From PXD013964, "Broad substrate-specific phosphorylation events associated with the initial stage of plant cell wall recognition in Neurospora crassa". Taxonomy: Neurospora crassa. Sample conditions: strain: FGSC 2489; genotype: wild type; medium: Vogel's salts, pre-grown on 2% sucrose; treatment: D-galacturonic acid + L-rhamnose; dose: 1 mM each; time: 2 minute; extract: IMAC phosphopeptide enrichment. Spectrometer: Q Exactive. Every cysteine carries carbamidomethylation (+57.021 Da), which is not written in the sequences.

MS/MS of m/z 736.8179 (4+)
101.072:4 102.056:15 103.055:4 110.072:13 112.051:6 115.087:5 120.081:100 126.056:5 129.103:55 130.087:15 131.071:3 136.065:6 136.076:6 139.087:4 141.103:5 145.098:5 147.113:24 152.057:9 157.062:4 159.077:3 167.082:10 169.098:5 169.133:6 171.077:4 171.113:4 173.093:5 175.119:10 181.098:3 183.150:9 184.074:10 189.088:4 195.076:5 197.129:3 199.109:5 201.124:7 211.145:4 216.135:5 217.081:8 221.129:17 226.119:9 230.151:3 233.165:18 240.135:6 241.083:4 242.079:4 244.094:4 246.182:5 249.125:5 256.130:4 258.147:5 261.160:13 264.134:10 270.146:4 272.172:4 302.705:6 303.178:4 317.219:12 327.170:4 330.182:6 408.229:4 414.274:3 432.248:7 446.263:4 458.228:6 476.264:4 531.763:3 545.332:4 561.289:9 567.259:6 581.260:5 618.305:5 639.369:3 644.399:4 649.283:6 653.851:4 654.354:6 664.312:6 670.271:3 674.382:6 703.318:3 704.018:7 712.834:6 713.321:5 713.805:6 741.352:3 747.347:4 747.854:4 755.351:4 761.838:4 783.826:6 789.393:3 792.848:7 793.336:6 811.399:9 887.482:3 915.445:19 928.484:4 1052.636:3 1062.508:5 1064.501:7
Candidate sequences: {"ATKLEEDHEEDETGVTFGS(ph)DIEDAVK": "98%"}
PTMs: phosphorylation on S19
Monoisotopic mass: 2943.2547 Da
Bond coverage: 11 of 25
Precursor neutral mass: 2943.242 Da
Peak identities:
120.081 → immonium F
129.103 → y1-H2O
147.113 → y1
915.445 → y9-H3PO4
102.056 → immonium E
130.087 → y1-NH3
110.072 → immonium H
317.219 → y3
561.289 → y5
792.848 → b14^2+
432.248 → y4
240.135 → int TGV-H2O
783.826 → b14-H2O^2+
654.354 → b6-H2O
793.336 → b14^2+ M+1
713.805 → b12^2+
458.228 → y9-H3PO4^2+
674.382 → y6
649.283 → b11^2+
173.093 → b2
1062.508 → y10-H3PO4
145.098 → a2
258.147 → int TGV
246.182 → y2
531.763 → y10-H3PO4^2+
414.274 → b4